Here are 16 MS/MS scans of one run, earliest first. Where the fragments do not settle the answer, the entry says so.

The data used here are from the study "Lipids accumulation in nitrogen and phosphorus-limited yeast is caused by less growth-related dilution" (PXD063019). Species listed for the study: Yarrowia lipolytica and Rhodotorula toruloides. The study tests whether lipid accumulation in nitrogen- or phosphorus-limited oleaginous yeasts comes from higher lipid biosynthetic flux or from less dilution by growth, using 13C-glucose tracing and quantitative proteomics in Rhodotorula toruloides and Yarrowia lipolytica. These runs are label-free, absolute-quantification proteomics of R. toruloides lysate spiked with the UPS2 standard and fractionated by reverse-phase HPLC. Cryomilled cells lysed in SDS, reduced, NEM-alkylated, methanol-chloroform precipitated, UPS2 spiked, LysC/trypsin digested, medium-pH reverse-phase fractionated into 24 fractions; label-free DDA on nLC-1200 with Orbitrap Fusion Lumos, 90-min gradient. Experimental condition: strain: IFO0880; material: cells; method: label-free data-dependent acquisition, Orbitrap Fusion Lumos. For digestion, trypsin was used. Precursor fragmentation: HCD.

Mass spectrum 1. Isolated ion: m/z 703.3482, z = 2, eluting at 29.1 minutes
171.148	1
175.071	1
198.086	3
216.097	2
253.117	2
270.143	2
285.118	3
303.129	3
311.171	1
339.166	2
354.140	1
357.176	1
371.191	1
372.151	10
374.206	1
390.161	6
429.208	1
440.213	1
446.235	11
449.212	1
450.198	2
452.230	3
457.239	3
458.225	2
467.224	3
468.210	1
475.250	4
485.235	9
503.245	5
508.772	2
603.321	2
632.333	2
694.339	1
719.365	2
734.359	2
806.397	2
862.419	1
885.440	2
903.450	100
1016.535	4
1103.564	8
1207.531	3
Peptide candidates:
#1 SSQSLPSSSVPSSR (99%)
Residues the ladder does not order: S9-V10, P11-R14
Marked peaks: 175.07 = b2 | 198.09 = SQ-H2O internal | 216.10 = SQ internal | 285.12 = b3-H2O | 303.13 = b3 | 371.19 = SSVP internal | 372.15 = b4-H2O | 390.16 = b4 | 429.21 = y4-NH3 | 446.24 = y4 | 452.23 = y9^2 | 458.23 = PSSSV internal | 475.25 = a5 | 485.24 = b5-H2O | 503.25 = b5 | 508.77 = y10^2 | 632.33 = y6 | 694.34 = parent-H2O^2 | 719.37 = y7 | 806.40 = y8 | 885.44 = y9-H2O | 903.45 = y9 | 1016.54 = y10 | 1103.56 = y11

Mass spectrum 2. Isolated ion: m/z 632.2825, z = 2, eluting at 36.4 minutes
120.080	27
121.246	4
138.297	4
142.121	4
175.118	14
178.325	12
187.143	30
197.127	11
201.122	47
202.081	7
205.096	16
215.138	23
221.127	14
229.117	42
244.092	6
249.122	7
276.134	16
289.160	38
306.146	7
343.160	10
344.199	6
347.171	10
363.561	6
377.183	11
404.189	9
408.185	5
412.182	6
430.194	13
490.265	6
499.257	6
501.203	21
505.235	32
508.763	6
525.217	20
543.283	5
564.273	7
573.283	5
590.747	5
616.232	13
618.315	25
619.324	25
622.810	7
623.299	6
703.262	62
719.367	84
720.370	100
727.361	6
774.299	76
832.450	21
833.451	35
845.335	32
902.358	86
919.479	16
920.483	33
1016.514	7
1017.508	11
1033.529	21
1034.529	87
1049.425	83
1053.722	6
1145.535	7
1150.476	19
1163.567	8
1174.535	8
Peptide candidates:
#1 ITFGAASDGD(-18.01)GDR (75%)
#2 ITFGAASDGDGD(-18.01)R (10%)
#3 none of these (15%)
Localization is not certain.
Marked peaks under the best match: 120.08 = imm. F | 175.12 = y1 | 187.14 = a2 | 197.13 = b2-H2O | 215.14 = b2 | 276.13 = FGA internal | 306.15 = TFG internal | 344.20 = b3-H2O | 347.17 = FGAA internal | 377.18 = TFGA internal | 490.27 = b5 | 501.20 = y5 | 525.22 = y11^2 | 616.23 = y6 | 703.26 = y7 | 774.30 = y8 | 845.34 = y9 | 902.36 = y10 | 1049.43 = y11 | 1150.48 = y12

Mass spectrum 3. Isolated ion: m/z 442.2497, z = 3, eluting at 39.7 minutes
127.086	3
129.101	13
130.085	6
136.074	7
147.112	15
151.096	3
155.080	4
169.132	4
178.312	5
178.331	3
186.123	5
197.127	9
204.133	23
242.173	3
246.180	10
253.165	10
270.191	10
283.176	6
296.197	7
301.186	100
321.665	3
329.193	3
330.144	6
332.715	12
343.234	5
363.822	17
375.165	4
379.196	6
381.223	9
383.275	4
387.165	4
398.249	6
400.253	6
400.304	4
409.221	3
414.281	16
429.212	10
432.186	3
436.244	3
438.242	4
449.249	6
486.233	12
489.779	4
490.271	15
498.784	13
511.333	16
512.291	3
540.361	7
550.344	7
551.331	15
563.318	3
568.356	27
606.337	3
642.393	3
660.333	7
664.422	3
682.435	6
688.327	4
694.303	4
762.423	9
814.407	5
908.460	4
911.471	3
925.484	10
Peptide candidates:
#1 IRIQGPN(-17.03)YVPGK (75%)
#2 none of these (25%)
Marked peaks: 127.09 = b2-NH3^2 | 129.10 = y1-H2O | 130.09 = y1-NH3 | 136.07 = imm. Y | 147.11 = y1 | 151.10 = y3^2 | 155.08 = GP internal | 169.13 = VP-CO internal | 186.12 = y2-H2O | 197.13 = VP internal | 204.13 = y2 | 253.17 = b2-NH3 | 270.19 = b2 | 283.18 = y3-H2O | 301.19 = y3 | 379.20 = y7^2 | 383.28 = b3 | 398.25 = RIQ internal | 400.25 = y4 | 436.24 = parent-H2O^3 | 511.33 = b4 | 540.36 = a5 | 550.34 = b5-H2O | 551.33 = b5-NH3 | 563.32 = y5 | 568.36 = b5 | 660.33 = y6 | 762.42 = b7 | 814.41 = y8 | 908.46 = b8-NH3 | 925.48 = b8

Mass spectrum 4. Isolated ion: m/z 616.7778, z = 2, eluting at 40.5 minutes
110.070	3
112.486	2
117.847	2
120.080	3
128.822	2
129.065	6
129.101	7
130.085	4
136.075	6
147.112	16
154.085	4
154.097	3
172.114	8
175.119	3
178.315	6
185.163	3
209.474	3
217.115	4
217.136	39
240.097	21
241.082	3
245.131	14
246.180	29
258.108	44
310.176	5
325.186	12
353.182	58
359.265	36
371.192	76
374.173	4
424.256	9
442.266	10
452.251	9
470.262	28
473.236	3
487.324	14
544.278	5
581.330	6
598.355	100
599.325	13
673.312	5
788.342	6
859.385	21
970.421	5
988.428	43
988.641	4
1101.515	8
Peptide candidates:
#1 MLEADEAYYK (99%)
Residues the ladder does not order: none
Marked peaks: 129.10 = y1-H2O | 130.09 = y1-NH3 | 136.08 = imm. Y | 147.11 = y1 | 217.14 = a2 | 245.13 = b2 | 310.18 = y2 | 374.17 = b3 | 473.24 = y3 | 544.28 = y4 | 673.31 = y5 | 788.34 = y6 | 859.39 = y7 | 970.42 = y8-H2O | 988.43 = y8 | 1101.52 = y9

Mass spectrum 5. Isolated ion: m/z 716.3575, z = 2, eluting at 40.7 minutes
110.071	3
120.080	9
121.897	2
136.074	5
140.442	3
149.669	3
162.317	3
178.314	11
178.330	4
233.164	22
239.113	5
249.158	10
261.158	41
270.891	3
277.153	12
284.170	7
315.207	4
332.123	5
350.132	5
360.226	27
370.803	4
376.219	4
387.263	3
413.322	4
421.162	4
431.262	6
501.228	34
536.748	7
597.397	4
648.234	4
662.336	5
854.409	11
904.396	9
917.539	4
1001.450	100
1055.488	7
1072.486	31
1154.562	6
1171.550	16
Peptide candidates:
#1 IFVAPGN(-17.03)GGTTTGEK (35%)
#2 none of these (65%)
Marked peaks: 120.08 = imm. F | 233.16 = a2 | 261.16 = b2 | 360.23 = b3 | 431.26 = b4 | 501.23 = y11^2 | 536.75 = y12^2 | 904.40 = y10 | 1001.45 = y11 | 1072.49 = y12 | 1171.55 = y13

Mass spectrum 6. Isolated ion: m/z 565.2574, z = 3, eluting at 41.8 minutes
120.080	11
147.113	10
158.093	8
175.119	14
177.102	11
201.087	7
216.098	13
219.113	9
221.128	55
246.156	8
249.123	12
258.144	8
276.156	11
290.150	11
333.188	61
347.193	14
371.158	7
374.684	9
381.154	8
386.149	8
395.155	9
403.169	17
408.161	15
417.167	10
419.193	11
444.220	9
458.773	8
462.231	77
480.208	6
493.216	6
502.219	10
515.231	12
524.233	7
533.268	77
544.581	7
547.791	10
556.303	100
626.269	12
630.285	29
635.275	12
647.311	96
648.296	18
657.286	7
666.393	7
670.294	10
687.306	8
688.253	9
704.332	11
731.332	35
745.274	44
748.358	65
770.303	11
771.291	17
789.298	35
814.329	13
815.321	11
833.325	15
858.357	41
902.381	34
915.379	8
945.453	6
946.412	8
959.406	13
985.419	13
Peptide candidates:
#1 TFTTQETITNAESAR + an aluminium ion in place of three protons (+23.958 Da) (site open) (90%)
Marked peaks: 120.08 = imm. F | 158.09 = y1-NH3 | 175.12 = y1 | 201.09 = AE internal | 216.10 = TN internal | 221.13 = a2 | 246.16 = y2 | 249.12 = b2 | 333.19 = y3 | 374.68 = y7^2 | 444.22 = y4-H2O | 462.23 = y4 | 533.27 = y5 | 630.29 = y6-NH3 | 647.31 = y6 | 731.33 = y7-NH3 | 748.36 = y7 | 815.32 = b7-H2O | 833.33 = b7 | 946.41 = b8

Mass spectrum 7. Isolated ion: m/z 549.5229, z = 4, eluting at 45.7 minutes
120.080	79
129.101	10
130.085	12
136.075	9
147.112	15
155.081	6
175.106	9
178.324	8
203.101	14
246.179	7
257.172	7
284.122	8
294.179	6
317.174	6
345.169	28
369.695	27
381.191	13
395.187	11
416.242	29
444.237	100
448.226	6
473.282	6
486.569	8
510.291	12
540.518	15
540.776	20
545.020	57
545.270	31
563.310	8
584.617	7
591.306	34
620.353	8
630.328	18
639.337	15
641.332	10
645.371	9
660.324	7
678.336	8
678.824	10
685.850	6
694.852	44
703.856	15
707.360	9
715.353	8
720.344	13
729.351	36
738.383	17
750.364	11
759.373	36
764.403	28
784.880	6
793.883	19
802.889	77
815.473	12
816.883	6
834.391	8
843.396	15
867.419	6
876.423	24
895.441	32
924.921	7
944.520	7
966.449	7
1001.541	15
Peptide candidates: unidentified

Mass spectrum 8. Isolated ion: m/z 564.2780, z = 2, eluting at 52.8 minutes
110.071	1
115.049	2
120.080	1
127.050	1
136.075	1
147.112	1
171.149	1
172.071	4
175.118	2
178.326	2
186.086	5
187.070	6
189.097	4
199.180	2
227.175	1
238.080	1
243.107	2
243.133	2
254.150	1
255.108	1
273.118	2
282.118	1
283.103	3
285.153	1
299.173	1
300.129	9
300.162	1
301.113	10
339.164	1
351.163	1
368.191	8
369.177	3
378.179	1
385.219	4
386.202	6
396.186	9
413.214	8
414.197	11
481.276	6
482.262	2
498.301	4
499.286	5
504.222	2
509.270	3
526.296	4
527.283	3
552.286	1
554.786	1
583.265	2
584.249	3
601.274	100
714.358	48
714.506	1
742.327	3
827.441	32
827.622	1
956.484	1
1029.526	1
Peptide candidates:
#1 GGGQ(+0.98)IIPTC(+125.05)R (99%)
Residues the ladder does not order: T8-C9
Marked peaks: 115.05 = b2 | 172.07 = b3 | 175.12 = y1 | 187.07 = GQ(+0.98) internal | 199.18 = II-CO internal | 227.18 = II internal | 243.13 = Q(+0.98)I internal | 273.12 = a4 | 283.10 = b4-H2O | 301.11 = b4 | 386.20 = a5 | 396.19 = b5-H2O | 414.20 = b5 | 499.29 = a6 | 504.22 = y3 | 509.27 = b6-H2O | 527.28 = b6 | 583.27 = y4-H2O | 584.25 = y4-NH3 | 601.27 = y4 | 714.36 = y5 | 827.44 = y6 | 956.48 = y7

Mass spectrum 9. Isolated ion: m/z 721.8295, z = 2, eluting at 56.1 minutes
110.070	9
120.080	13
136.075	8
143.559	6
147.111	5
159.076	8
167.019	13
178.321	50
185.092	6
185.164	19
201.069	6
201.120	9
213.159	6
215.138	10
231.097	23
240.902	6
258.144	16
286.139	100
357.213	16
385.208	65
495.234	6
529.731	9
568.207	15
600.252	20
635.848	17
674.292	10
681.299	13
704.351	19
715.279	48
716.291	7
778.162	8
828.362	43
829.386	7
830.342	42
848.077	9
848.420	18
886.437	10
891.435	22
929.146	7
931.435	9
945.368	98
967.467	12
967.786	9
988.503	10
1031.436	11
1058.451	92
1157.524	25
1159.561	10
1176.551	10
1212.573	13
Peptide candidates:
#1 GDIVIDGGNSHFPD (90%)
Residues the ladder does not order: G1-I3, N9-F12, P13-D14
Marked peaks: 110.07 = imm. H | 120.08 = imm. F | 185.16 = IV-CO internal | 213.16 = IV internal | 231.10 = y2 | 258.14 = a3 | 286.14 = b3 | 357.21 = a4 | 385.21 = b4 | 529.73 = y10^2 | 716.29 = y6 | 830.34 = y8 | 945.37 = y9 | 1058.45 = y10 | 1157.52 = y11 | 1212.57 = b12

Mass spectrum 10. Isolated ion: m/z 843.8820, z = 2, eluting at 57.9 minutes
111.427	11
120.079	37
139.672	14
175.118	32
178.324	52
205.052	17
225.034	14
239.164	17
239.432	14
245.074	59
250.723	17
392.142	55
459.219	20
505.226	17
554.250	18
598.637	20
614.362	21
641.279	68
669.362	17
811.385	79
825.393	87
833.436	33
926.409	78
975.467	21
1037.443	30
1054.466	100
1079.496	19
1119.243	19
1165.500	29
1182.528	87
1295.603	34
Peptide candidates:
#1 EDFLQQN(+0.98)GISTYDR (99%)
Residues the ladder does not order: E1-D2, G8-I9, T11-D13
Marked peaks: 120.08 = imm. F | 175.12 = y1 | 245.07 = b2 | 392.14 = b3 | 505.23 = b4 | 554.25 = y4 | 641.28 = y5 | 811.39 = y7 | 926.41 = y8 | 1037.44 = y9-NH3 | 1054.47 = y9 | 1165.50 = y10-NH3 | 1182.53 = y10 | 1295.60 = y11

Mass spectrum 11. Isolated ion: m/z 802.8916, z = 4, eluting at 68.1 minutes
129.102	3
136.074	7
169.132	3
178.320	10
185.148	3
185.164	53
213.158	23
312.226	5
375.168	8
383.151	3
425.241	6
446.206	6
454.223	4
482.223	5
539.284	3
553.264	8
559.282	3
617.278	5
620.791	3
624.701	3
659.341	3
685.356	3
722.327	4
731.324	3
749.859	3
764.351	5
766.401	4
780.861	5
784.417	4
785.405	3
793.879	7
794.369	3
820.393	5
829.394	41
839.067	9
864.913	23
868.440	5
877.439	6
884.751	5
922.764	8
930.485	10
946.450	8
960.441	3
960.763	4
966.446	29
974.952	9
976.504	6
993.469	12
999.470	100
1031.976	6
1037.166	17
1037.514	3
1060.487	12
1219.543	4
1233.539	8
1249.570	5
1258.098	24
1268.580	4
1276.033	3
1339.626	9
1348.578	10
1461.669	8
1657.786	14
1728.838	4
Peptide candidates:
#1 VIVMNHPGQIGNGYAPVLDC(+125.05)HTAHIAC(+125.05)K (99%)
Residues the ladder does not order: P7-Q9, C20-H21, T22-H24, C27-K28
Marked peaks: 129.10 = y1-H2O | 136.07 = imm. Y | 185.16 = a2 | 213.16 = b2 | 312.23 = b3 | 375.17 = y2 | 383.15 = MNH internal | 425.24 = PVLD internal | 446.21 = y3 | 553.26 = y13^3 | 559.28 = y4 | 617.28 = y9^2 | 659.34 = b13^2 | 722.33 = y11-H2O^2 | 731.32 = y11^2 | 749.86 = y26^4 | 780.86 = y12^2 | 820.39 = y13-H2O^2 | 829.39 = y13^2 | 839.07 = y22^3 | 864.91 = y14^2 | 868.44 = y7 | 884.75 = y23^3 | 922.76 = y24^3 | 946.45 = y15^2 | 966.45 = y25^3 | 974.95 = y16^2 | 976.50 = b9 | 999.47 = y26^3 | 1031.98 = y17^2 | 1037.17 = y27^3 | 1060.49 = y18^2 | 1233.54 = y9 | 1249.57 = y22-NH3^2 | 1258.10 = y22^2 | 1348.58 = y10 | 1461.67 = y11 | 1657.79 = y13 | 1728.84 = y14

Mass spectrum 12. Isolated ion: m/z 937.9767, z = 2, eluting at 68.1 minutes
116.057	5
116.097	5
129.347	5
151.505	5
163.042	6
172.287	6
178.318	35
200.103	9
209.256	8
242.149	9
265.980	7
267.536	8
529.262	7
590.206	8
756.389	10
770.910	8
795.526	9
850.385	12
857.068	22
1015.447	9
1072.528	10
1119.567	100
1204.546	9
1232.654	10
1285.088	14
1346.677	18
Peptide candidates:
#1 AQTDINLPYITADASGPK (60%)
#2 none of these (40%)
Marked peaks: 200.10 = b2 | 529.26 = b5 | 756.39 = b7 | 1119.57 = y11 | 1232.65 = y12

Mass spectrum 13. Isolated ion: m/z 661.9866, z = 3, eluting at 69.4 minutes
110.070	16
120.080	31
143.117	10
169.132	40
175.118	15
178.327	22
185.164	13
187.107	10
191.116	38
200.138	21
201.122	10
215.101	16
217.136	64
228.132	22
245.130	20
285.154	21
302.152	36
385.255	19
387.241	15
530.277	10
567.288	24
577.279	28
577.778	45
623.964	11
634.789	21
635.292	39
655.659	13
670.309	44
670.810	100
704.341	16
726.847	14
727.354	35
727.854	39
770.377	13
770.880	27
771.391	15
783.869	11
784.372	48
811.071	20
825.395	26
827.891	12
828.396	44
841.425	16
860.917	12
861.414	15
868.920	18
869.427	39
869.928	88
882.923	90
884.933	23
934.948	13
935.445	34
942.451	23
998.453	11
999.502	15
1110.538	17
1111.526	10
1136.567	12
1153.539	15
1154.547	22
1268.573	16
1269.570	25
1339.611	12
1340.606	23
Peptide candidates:
#1 AFDDADVIHVEGDVDPIR with an M+1 precursor (85%)
#2 none of these (15%)
Residues the ladder does not order: A1-F2, D4-I8, V10-E11, D13-D15, P16-I17
Marked peaks: 110.07 = imm. H | 120.08 = imm. F | 175.12 = y1 | 191.12 = a2 | 385.26 = y3 | 635.29 = b12^2 | 655.66 = parent-H2O^3 | 771.39 = y7 | 825.40 = y15^2 | 882.92 = y16^2 | 999.50 = y9 | 1136.57 = y10 | 1269.57 = b12

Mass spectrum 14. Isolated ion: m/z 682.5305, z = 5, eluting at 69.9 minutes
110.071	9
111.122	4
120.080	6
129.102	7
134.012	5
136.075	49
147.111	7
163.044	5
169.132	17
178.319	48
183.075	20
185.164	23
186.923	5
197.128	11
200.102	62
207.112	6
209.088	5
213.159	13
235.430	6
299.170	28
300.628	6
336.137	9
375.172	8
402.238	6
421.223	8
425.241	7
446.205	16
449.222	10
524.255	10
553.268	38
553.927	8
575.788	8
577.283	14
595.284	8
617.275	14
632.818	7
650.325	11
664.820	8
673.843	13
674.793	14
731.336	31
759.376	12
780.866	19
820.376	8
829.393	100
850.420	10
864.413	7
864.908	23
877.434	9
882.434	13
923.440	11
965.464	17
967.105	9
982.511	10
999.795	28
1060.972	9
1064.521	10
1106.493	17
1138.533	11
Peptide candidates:
#1 AQVIVMNHPGQIGN(+0.98)GYAPVLDC(+125.05)HTAHIAC(+125.05)K (60%)
#2 AQVIVMN(+0.98)HPGQIGNGYAPVLDC(+125.05)HTAHIAC(+125.05)K (10%)
#3 none of these (30%)
Localization is not certain.
Marked peaks under the best match: 110.07 = imm. H | 129.10 = y1-H2O | 136.08 = imm. Y | 147.11 = y1 | 169.13 = PV-CO internal | 183.08 = b2-NH3 | 185.16 = VI-CO internal | 197.13 = PV internal | 200.10 = b2 | 213.16 = VI internal | 299.17 = b3 | 375.17 = y2 | 425.24 = PVLD internal | 446.21 = y3 | 553.27 = y13^3 | 617.28 = y9^2 | 674.79 = y10^2 | 731.34 = y11^2 | 759.38 = b15^2 | 780.87 = y12^2 | 820.38 = y13-H2O^2 | 829.39 = y13^2 | 850.42 = y7-H2O | 864.91 = y14^2 | 999.80 = y26^3 | 1060.97 = y18^2

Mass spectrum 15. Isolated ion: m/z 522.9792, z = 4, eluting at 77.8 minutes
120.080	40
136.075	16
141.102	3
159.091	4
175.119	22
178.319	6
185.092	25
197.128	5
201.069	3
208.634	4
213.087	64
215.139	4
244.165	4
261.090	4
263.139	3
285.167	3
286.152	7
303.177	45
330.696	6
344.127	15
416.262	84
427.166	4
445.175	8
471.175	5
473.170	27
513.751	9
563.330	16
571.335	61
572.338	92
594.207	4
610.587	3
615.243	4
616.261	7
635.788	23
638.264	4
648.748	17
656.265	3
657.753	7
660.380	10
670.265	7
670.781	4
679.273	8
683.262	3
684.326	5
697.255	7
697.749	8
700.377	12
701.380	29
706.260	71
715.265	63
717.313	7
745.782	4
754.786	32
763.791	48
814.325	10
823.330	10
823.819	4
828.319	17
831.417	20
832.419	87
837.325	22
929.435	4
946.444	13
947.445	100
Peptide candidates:
#1 EIC(+125.05)NAYTELNDPFIQR with a calcium ion in place of two protons (+37.947 Da); the site is not settled (40%)
#2 none of these (60%)
Marked peaks: 120.08 = imm. F | 136.08 = imm. Y | 175.12 = y1 | 208.63 = y3^2 | 215.14 = a2 | 285.17 = y2-H2O | 286.15 = y2-NH3 | 303.18 = y2 | 330.70 = y5^2 | 416.26 = y3 | 563.33 = y4 | 635.79 = y10^2 | 638.26 = b5-H2O | 656.27 = b5 | 660.38 = y5 | 717.31 = y11^2

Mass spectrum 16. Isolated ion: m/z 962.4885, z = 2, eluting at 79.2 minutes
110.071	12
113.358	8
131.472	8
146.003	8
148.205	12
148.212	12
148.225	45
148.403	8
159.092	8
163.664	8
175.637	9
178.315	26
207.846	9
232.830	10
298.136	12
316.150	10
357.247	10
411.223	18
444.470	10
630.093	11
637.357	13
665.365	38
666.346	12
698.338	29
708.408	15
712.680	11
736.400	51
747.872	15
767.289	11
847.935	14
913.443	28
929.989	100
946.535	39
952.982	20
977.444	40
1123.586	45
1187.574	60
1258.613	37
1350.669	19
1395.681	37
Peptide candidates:
#1 DLSLVHAPIPLGSC(+125.05)TM(+15.99)K with an M+1 precursor (90%)
Residues the ladder does not order: D1-L2, P8-I9, P10-K17
Marked peaks: 110.07 = imm. H | 298.14 = b3-H2O | 316.15 = b3 | 411.22 = b4-H2O | 665.37 = b6 | 666.35 = y12-CH4SO^2 | 698.34 = y12^2 | 708.41 = a7 | 736.40 = b7 | 747.87 = y13^2 | 847.94 = y15^2 | 913.44 = y8-CH4SO | 929.99 = parent-CH4SO^2 | 946.54 = b9 | 952.98 = parent-H2O^2 | 977.44 = y8 | 1123.59 = y10-CH4SO | 1187.57 = y10 | 1258.61 = y11 | 1395.68 = y12